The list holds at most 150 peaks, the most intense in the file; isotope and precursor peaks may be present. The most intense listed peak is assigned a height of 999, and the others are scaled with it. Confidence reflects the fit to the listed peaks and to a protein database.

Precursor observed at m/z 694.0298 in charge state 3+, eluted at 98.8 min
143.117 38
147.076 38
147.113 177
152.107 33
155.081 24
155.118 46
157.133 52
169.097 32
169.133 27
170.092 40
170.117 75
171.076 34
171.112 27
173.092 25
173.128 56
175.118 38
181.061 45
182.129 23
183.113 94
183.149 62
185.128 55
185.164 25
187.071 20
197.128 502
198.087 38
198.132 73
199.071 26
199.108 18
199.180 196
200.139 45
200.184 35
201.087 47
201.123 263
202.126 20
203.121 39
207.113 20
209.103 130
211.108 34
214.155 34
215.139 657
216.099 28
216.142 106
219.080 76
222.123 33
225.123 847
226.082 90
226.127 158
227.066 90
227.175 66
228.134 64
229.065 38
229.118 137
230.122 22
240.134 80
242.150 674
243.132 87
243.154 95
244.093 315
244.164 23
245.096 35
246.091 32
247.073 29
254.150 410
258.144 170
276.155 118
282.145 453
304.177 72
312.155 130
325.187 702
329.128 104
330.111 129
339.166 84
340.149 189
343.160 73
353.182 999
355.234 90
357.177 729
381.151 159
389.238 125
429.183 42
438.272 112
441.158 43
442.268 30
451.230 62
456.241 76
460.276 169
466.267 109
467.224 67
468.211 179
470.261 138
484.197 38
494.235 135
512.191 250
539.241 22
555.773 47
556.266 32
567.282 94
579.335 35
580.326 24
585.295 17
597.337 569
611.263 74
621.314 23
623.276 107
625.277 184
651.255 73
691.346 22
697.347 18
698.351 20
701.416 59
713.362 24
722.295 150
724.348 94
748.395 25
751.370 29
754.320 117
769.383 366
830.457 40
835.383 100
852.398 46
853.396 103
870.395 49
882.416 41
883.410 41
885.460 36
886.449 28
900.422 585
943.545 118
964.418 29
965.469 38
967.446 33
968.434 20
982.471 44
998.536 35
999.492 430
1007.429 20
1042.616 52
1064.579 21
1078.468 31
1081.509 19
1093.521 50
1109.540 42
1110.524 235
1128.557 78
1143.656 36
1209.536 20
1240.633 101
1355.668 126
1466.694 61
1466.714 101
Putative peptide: ELGALIQDIQVMGDHAIEK 99%
Formula: C90H150N24O30S
Monoisotopic mass: 2079.0670 Da
Cleavages seen: 11 of 18
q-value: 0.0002
Protein match: Zinc-ribbon domain-containing protein (BG04_3385, A0A0B6AJZ5)
Residues: 189-207
Precursor neutral mass: 2079.068 Da
Order not shown by the fragments: E1-L2, G3-Q7, I9-Q10, G13-D14
Assignments:
- y1 +K, 147.113
- y2 +E, 276.155
- y3 +I, 389.238
- y4 +A, 460.276
- y5 +H, 597.337
- y7 +GD, 769.383
- y8 +M, 900.422
- y9 +V, 999.492
- y11 +IQ, 1240.633
- y12 +D, 1355.668
- b2 +EL, 243.132
- y2-H2O, 258.144
- y4-H2O, 442.268
- y7-H2O, 751.370
- y8-H2O, 882.416
- y9-NH3, 982.471
- y10-H2O, 1109.540
- y10-NH3, 1110.524
- y13-NH3, 1466.694
- b2-H2O, 225.123
- b3-H2O, 282.145
- b4-H2O, 353.182
- b5-H2O, 466.267
- b14-NH3, 1466.714
- a2, 215.139
- internal LG-CO, 143.117
- internal AL-CO, 157.133
- internal LG, 171.112
- internal AL, 185.128
- internal LI-CO, 199.180
- internal QV-CO, 200.139
- internal DI-CO, 201.123
- internal HA, 209.103
- internal IQ-CO, 214.155
- internal QD-CO, 216.099
- internal LI, 227.175
- internal QV, 228.134
- internal DI, 229.118
- internal IQ, 242.150
- internal QD, 244.093
- internal LIQ, 355.234
- internal IQD, 357.177
- internal GDHA, 381.151
- internal MGDH, 441.158
- internal HAIE, 451.230
- internal DIQV, 456.241
- internal LIQD, 470.261
- internal LI-CO isotope, 200.184
- internal DI-CO isotope, 202.126
- a2 isotope, 216.142
- b2-H2O isotope, 226.127
- internal DI isotope, 230.122
- internal IQ isotope, 243.154
- internal QD isotope, 245.096

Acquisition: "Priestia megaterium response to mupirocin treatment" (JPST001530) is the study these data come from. Sample organism: Priestia megaterium NBRC 15308 = ATCC 14581. Proteomic analysis of Priestia megaterium cells on a Q Exactive mass spectrometer. The sample: strain: NBRC 15308 (ATCC 14581). The protein sample was treated with trypsin for digestion. The mass spectrometer used for acquisition was Q Exactive.